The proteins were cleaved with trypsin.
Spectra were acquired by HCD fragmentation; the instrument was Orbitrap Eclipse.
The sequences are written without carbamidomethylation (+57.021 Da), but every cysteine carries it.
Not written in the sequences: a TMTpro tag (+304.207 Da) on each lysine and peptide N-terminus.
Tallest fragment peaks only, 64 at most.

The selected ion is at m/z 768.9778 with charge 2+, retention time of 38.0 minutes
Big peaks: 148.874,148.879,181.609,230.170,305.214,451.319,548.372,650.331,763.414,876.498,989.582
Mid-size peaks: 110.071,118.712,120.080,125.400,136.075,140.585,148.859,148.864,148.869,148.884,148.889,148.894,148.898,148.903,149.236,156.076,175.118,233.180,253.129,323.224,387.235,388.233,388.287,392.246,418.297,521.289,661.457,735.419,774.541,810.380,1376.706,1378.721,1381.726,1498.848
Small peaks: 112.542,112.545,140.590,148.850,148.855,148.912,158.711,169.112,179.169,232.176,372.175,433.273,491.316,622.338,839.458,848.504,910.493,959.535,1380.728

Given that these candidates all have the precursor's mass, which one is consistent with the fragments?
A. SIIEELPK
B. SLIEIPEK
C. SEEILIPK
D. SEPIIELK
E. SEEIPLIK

C
b and y ions matched to peaks: 6 for A, 2 for B, 10 for C, 3 for D and 6 for E.

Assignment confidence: almost certain, 99%
Ion assignments: y1 at 451.32, y2 at 548.37, y3 at 661.46, y4 at 774.54, b1 at 392.25, b2 at 521.29, b3 at 650.33, b4 at 763.41, b5 at 876.50, b6 at 989.58, a3 at 622.34, a4 at 735.42, a5 at 848.50, EEI internal at 372.18, tag ion at 305.21